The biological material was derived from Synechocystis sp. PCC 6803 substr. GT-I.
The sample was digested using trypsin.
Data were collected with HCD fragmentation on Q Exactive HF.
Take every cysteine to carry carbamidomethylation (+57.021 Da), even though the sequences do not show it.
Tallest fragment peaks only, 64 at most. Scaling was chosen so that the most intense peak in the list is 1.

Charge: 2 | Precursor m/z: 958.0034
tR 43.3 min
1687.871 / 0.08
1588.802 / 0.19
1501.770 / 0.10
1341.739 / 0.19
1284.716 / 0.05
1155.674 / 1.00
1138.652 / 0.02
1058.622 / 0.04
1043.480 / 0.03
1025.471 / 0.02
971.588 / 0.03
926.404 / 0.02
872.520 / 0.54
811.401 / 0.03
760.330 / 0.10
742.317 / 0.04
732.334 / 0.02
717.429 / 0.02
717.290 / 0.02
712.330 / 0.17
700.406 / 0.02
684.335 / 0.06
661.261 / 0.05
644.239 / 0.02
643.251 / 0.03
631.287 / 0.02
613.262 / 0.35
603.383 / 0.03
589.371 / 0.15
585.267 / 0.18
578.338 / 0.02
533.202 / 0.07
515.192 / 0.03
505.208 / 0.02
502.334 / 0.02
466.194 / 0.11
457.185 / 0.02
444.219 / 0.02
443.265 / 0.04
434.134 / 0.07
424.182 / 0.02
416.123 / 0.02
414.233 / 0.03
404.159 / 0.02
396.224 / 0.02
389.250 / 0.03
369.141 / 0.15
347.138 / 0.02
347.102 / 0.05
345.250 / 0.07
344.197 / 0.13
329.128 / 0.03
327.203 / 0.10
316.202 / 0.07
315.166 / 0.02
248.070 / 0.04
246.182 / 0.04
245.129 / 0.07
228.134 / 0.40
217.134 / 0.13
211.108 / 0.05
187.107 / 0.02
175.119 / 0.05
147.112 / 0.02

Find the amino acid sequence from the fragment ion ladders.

With m/z 958.0034 and charge 2+, the precursor has a neutral mass of 1913.992 Da.

y ladder as read from the C-terminus, with water plus a proton (19.018) as the base:
y1 175.119: +156.101 = R
y3 389.250: +214.131 = a gap that fits L/I + T (order open)
y4 502.334: +113.084 = L/I
y5 603.383: +101.049 = T
y ion 872.520: +269.137 = an unresolved gap
y ion 971.588: +99.068 = V
y ion 1058.622: +87.034 = S
y ion 1155.674: +97.052 = P
y ion 1284.716: +129.042 = E
y ion 1341.739: +57.023 = G
y ion 1501.770: +160.031 = C(+57.02)
y ion 1588.802: +87.032 = S
y ion 1687.871: +99.069 = V
Spacing between the final y ion and MH+: 227.13 = a gap that fits A + R, or L/I + N, or Q + V (order open)

b ladder from the N-terminus, baseline proton = 1.007:
b2 228.134: +227.127 = a gap that fits A + R, or L/I + N, or Q + V (order open)
b3 327.203: +99.069 = V
b4 414.233: +87.030 = S
b6 631.287: +217.054 = a gap that fits C(+57.02) + G (order open)
b7 760.330: +129.043 = E
b ion 1043.480: +283.150 = a gap that fits P + W (order open)

From these steps alone: <gap 227.127>VSCGEPSV<gap 269.137>TL<gap 214.131>R. Mass does not tell L from I, so L stands for either.

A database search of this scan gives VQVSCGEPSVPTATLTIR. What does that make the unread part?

227.127 Da is VQ, whose residues add up to 227.127.
269.137 Da is PTA, whose residues add up to 269.138.
214.131 Da is TI, whose residues add up to 214.132.
Calculated mass 1913.988 Da; observed 1913.992 Da.

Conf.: confident, 99%
Fragment matches: 175.119 (y1); 389.250 (y3); 502.334 (y4); 603.383 (y5); 872.520 (y8); 971.588 (y9); 1058.622 (y10); 1155.674 (y11); 578.338 (y11 2+); 1284.716 (y12); 1341.739 (y13); 1501.770 (y14); 1588.802 (y15); 1687.871 (y16); 228.134 (b2); 327.203 (b3); 414.233 (b4); 631.287 (b6); 760.330 (b7); 1043.480 (b10); 1138.652 (y11-NH3); 211.108 (b2-NH3); 396.224 (b4-H2O); 742.317 (b7-H2O); 926.404 (b9-H2O); 1025.471 (b10-H2O); 732.334 (a7); 187.107 (VS internal); 248.070 (SC internal); 315.166 (QVS internal); 329.128 (VSC-H2O internal); 347.102 (CGE internal); 347.138 (VSC internal); 404.159 (VSCG internal); 434.134 (SCGE internal)